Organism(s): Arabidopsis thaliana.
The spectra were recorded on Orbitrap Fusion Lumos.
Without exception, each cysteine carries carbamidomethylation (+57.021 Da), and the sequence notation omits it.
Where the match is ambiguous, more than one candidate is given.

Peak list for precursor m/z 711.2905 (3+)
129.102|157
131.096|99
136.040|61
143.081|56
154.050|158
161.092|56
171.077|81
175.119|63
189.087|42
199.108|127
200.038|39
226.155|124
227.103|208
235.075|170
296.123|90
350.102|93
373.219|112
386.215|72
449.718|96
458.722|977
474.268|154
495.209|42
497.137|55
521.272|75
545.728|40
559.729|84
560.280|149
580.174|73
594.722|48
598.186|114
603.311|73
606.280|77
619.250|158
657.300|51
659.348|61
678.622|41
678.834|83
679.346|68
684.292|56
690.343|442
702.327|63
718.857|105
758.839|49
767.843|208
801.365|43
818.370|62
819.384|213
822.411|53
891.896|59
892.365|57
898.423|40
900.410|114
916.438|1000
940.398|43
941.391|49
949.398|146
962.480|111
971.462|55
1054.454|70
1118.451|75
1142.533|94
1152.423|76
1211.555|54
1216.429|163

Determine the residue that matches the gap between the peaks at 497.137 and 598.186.
Between the peaks lies a gap of 101.049, matching threonine (T), for which the residue mass is 101.048.

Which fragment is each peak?
y1 175.119
y3 373.219
y4 474.268
y5 603.311
y6 690.343
y7 819.384
y8 916.438
y8(2+) 458.722
y10 1142.533
y13(2+) 767.843
y14(2+) 818.370
y16(2+) 949.398
b2 235.075
b3 350.102
b4 497.137
b5 598.186
b10 1216.429
y8-18 898.423
y8-18(2+) 449.718
y11-98 1211.555
y11-98(2+) 606.280
y13-98(2+) 718.857
y13-18(2+) 758.839
y16-98(2+) 900.410
y16-18(2+) 940.398
b2-64 171.077
b5-18 580.174
b9-98(2+) 495.209
b10-98 1118.451
b10-64 1152.423
b10-98(2+) 559.729
int TP 199.108
int PK 226.155
int PE 227.103
int PKS[Phospho]PE 619.250

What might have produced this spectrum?
- SM[Oxidation]DM[Oxidation]TPKS[Phospho]PEPESETPTR - 0.99